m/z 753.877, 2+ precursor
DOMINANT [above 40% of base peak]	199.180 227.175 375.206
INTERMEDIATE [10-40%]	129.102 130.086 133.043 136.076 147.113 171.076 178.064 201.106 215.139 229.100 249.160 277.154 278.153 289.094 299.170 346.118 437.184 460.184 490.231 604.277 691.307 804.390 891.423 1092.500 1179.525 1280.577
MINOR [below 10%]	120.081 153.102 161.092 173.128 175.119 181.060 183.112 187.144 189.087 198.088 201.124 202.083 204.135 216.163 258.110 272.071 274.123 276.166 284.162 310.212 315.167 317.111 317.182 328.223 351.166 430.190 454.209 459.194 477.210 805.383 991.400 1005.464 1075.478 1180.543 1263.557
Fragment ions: 147.113 y(1)+ +K | 278.153 y(2)+ +M | 375.206 y(3)+ +P | 490.231 y(4)+ +D | 604.277 y(5)+ +N | 691.307 y(6)+ +S | 804.390 y(7)+ +L | 891.423 y(8)+ +S | 1005.464 y(9)+ +N | 1092.500 y(10)+ +S | 1179.525 y(11)+ +S | 1280.577 y(12)+ +T | 227.175 b(2)+ +LL | 328.223 b(3)+ +T | 129.102 y(1)-H2O+ | 130.086 y(1)-NH3+ | 1075.478 y(10)-NH3+ | 1263.557 y(12)-NH3+ | 310.212 b(3)-H2O+ | 199.180 a(2)+ | 161.092 int. TS-CO | 171.076 int. TS-H2O | 173.128 int. SL-CO | 183.112 int. SL-H2O | 187.144 int. LT-CO | 189.087 int. TS | 201.106 int. PM-CO | 201.124 int. SL | 202.083 int. SN | 215.139 int. LT | 229.100 int. PM | 315.167 int. NSL | 317.111 int. SND | 430.190 int. LSND
Interpretation: LLTSSNSLSNDPMK - very high
Mods: none
Elemental formula: C62H107N17O24S
Calculated mass: 1505.7396 Da
Intensity explained: 63%
Protein match: L-serine dehydratase (sdaA, B4EYC1)
Protein positions: 245-258
Protein's organism: Proteus mirabilis

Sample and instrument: The study's record names Candida albicans and Proteus mirabilis HI4320. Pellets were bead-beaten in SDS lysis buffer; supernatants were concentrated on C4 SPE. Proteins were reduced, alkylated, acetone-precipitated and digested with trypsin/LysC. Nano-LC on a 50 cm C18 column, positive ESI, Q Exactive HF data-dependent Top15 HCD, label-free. Sample conditions: strain: HI4320; medium: KBM cell culture medium; treatment: none (unconditioned medium); time: 5 h. Protease: trypsin. Instrument: Q Exactive HF.